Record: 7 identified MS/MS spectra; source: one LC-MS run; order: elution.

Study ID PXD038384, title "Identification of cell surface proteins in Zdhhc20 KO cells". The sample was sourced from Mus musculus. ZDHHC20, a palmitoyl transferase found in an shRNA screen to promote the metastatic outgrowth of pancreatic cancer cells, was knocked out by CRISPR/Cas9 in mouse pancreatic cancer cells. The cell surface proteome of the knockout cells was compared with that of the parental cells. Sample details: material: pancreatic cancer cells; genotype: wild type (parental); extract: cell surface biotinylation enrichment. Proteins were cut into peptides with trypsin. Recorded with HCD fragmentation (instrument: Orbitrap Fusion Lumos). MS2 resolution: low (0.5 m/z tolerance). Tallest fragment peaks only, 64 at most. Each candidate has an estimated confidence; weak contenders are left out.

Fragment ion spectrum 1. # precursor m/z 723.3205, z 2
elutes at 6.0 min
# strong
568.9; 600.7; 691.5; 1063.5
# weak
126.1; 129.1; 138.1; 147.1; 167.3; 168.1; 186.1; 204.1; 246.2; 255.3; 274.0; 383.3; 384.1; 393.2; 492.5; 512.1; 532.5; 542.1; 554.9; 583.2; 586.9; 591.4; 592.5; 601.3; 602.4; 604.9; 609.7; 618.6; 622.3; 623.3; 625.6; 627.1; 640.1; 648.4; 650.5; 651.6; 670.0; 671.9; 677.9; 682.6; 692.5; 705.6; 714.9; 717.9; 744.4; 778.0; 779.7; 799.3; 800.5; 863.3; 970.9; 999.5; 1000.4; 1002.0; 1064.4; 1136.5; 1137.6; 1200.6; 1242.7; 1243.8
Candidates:
- AEM[Oxidation]DREDAEHVK, near certain
Mass error: +0.8 ppm | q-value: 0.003 | Organism: Mus musculus | Observed mass: 1444.626 Da
What each peak is:
129.1,y1-H2O
147.1,y1
246.2,y2
383.3,y3
492.5,y8²⁺
583.2,y5
591.4,a5
600.7,b10²⁺
601.3,b5-H2O
650.5,b11²⁺
863.3,b7
1063.5,b9
1064.4,b9 M+1
1200.6,b10

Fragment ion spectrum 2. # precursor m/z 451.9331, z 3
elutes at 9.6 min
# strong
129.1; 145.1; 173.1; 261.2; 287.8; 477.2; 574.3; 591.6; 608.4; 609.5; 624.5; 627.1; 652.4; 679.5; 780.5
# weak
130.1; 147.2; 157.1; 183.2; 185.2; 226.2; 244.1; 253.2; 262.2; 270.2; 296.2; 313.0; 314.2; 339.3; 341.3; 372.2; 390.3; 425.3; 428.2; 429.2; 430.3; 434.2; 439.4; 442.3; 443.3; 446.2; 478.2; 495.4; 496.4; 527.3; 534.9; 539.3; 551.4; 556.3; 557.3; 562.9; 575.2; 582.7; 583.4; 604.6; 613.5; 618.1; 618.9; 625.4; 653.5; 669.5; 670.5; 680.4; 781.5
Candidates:
- TALRPLKPSENK, near certain
Mass error: -0.1 ppm | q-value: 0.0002 | Organism: Mus musculus | Observed mass: 1352.777 Da
What each peak is:
129.1,y1-H2O
145.1,a2
147.2,y1
173.1,b2
244.1,y2-NH3
261.2,y2
270.2,b5²⁺
287.8,y5²⁺
372.2,y3-H2O
390.3,y3
425.3,b4-NH3
439.4,b8²⁺
442.3,b4
446.2,parent-H2O³⁺
477.2,y4
478.2,y4 M+1
534.9,y9²⁺
539.3,b5
556.3,y5-H2O
557.3,y5-NH3
574.3,y5
575.2,y5 M+1
591.6,y10²⁺
604.6,b11²⁺
627.1,y11²⁺
652.4,b6
653.5,b6 M+1
780.5,b7
781.5,b7 M+1

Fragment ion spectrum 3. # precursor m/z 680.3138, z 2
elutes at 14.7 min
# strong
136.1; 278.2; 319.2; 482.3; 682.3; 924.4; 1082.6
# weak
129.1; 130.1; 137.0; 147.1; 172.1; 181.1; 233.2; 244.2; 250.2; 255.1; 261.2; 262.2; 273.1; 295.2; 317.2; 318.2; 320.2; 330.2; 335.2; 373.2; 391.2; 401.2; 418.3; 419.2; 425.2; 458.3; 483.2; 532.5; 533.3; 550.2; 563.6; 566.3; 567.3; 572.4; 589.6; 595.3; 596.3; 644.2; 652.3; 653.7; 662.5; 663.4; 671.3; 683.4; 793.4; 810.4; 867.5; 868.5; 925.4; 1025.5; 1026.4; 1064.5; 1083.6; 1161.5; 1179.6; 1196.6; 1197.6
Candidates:
- YNGTGGQSIYGDK, near certain
Mass error: +2.0 ppm | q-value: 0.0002 | Organism: Mus musculus | Observed mass: 1358.613 Da
What each peak is:
129.1,y1-H2O
147.1,y1
244.2,y2-H2O
250.2,a2
261.2,b2-NH3
262.2,y2
278.2,b2
317.2,b3-H2O
318.2,b3-NH3
319.2,y3
335.2,b3
418.3,b4-H2O
419.2,b4-NH3
482.3,y4
483.2,y4 M+1
550.2,b6
595.3,y5
596.3,y5 M+1
671.3,parent-H2O²⁺
682.3,y6
683.4,y6 M+1
793.4,y7-NH3
810.4,y7
867.5,y8
868.5,y8 M+1
924.4,y9
925.4,y9 M+1
1025.5,y10
1026.4,y10 M+1
1064.5,y11-H2O
1082.6,y11
1083.6,y11 M+1
1179.6,y12-NH3

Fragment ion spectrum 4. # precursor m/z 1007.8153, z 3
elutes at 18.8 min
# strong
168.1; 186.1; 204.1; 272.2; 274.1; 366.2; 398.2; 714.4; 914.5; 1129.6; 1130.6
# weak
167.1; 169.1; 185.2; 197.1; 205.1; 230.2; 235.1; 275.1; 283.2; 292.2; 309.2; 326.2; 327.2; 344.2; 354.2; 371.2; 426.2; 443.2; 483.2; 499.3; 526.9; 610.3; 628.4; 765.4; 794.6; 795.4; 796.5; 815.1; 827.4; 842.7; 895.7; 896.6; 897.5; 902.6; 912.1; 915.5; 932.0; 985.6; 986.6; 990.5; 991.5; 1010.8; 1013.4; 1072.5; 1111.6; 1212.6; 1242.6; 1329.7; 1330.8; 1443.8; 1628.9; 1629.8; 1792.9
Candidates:
- QTNVGQNASTSAAYGQNSLGSASLSQQHSK, near certain
Mass error: +1.9 ppm | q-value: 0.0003 | Organism: Mus musculus | Observed mass: 3020.424 Da
What each peak is:
186.1,y3²⁺
230.2,b2
326.2,b3-H2O
327.2,b3-NH3
344.2,b3
354.2,y3-NH3
371.2,y3
426.2,b4-NH3
443.2,b4
483.2,b5-NH3
499.3,y4
610.3,b6-H2O or y5-NH3
628.4,b6
714.4,y6
796.5,b8-NH3
815.1,y16²⁺
827.4,y7
896.6,y17²⁺ or y8-H2O
914.5,y8
915.5,y8 M+1
932.0,y18²⁺
985.6,y9
986.6,y9 M+1
1072.5,y10
1111.6,y11-H2O
1129.6,y11
1130.6,y11 M+1
1212.6,b13-H2O
1242.6,y12
1329.7,y13
1330.8,y13 M+1
1443.8,y14
1628.9,y16
1629.8,y16 M+1

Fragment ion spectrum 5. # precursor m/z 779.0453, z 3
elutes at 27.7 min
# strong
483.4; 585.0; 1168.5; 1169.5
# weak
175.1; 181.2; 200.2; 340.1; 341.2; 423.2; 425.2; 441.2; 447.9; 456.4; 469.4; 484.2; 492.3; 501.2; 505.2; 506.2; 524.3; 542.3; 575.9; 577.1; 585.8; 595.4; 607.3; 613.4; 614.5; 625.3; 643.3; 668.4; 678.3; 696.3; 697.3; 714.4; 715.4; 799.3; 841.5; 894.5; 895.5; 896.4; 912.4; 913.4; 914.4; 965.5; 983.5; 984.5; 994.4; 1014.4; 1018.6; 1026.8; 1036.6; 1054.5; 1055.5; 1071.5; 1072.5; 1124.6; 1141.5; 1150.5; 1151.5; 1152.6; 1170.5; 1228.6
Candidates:
- TPIETTAPTAAIPGTNMYNTDR, near certain
Mass error: -0.9 ppm | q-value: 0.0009 | Organism: Mus musculus | Observed mass: 2334.114 Da
What each peak is:
175.1,y1
181.2,b2-H2O
423.2,b4-H2O
441.2,b4
505.2,y4
524.3,b5-H2O
542.3,b5
625.3,b6-H2O
643.3,b6
668.4,y5
696.3,b7-H2O
697.3,b7-H2O M+1
714.4,b7
715.4,b7 M+1
799.3,y6
894.5,b9-H2O
895.5,b9-H2O M+1
912.4,b9
913.4,y7
914.4,y7 M+1
965.5,b10-H2O
983.5,b10
1014.4,y8
1054.5,b11
1055.5,b11 M+1
1071.5,y9
1072.5,y9 M+1
1150.5,y10-H2O
1151.5,y10-NH3
1152.6,y10-NH3 M+1
1168.5,y10
1169.5,y10 M+1

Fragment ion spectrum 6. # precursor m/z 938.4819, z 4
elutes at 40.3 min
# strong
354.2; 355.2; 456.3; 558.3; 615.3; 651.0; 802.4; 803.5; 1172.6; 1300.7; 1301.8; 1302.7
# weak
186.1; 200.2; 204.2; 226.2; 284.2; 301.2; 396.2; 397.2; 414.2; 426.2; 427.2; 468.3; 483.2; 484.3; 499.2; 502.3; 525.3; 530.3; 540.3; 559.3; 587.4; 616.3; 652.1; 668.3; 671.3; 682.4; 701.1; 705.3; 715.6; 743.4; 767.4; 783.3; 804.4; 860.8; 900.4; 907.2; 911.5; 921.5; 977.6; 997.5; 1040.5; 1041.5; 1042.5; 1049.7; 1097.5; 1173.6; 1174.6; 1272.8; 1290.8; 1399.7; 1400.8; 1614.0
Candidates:
- LPSVAFPPTMMPQQEGQVAQTIVPTYHPFPASVGK, very likely
Mass error: +0.9 ppm | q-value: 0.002 | Organism: Mus musculus | Observed mass: 3749.898 Da
What each peak is:
186.1,y2-H2O
204.2,y2
468.3,b5
540.3,y6-H2O
558.3,y6
559.3,y6 M+1
587.4,a6
615.3,b6
616.3,b6 M+1
651.0,y12²⁺
705.3,y7
802.4,y8
803.5,y8 M+1
860.8,y24³⁺
907.2,y17²⁺
911.5,b17-H2O²⁺
921.5,y9-H2O
1041.5,b10
1042.5,b10 M+1
1172.6,b11
1173.6,b11 M+1
1300.7,y12
1301.8,y12 M+1
1399.7,y13
1400.8,y13 M+1
1614.0,y15

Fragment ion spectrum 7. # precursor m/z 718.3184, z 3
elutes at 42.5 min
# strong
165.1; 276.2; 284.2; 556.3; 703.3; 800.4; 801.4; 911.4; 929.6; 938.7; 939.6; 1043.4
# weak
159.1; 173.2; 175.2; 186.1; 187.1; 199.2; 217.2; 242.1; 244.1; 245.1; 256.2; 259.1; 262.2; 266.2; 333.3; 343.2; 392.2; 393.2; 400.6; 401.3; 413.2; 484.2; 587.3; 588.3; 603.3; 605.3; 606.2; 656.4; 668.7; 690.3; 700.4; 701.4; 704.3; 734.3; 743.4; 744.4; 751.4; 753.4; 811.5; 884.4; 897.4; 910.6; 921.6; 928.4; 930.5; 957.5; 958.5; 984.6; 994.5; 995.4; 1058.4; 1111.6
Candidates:
- WGVFDEYNVDQPFYMSR, near certain
Mass error: -1.2 ppm | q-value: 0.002 | Organism: Mus musculus | Observed mass: 2151.933 Da
What each peak is:
159.1,imm. W
175.2,y1
244.1,b2
262.2,y2
343.2,b3
393.2,y3
556.3,y4
587.3,b5-H2O
605.3,b5
703.3,y5
704.3,y5 M+1
734.3,b6
800.4,y6
801.4,y6 M+1
911.4,y7-NH3
928.4,y7
1043.4,y8